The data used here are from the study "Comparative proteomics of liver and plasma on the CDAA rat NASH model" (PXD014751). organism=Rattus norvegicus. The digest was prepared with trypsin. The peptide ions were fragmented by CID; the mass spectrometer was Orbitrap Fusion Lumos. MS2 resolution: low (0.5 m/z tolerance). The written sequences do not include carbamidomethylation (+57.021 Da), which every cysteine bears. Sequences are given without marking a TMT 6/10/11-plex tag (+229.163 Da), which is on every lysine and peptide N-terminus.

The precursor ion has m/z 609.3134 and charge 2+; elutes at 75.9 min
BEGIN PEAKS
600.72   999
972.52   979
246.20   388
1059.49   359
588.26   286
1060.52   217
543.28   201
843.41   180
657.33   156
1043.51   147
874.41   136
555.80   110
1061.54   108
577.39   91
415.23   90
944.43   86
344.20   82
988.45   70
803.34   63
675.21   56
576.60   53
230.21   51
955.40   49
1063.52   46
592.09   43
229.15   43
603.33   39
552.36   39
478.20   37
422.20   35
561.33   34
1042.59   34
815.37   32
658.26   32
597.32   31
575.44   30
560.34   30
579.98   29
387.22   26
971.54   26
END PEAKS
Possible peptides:
1. NAQNWEAR 0.99
Modifications: only the fixed ones
Calculated mass: 1216.6152 Da
Cleavages seen: 7 of 7
Source protein: Glutathione synthetase (Gss, P46413)
Protein positions: 276-283
Species: Rattus norvegicus
Neutral mass: 1216.612 Da
Stretches of unproven order: none
Annotation:
* 246.20 = y2
* 561.33 = y4
* 675.21 = y5
* 803.34 = y6
* 874.41 = y7
* 344.20 = b1
* 415.23 = b2
* 543.28 = b3
* 657.33 = b4
* 843.41 = b5
* 972.52 = b6
* 1043.51 = b7
* 229.15 = y2-NH3
* 955.40 = b6-NH3
* 387.22 = a2
* 815.37 = a5
* 944.43 = a6
* 600.72 = prec-H2O^2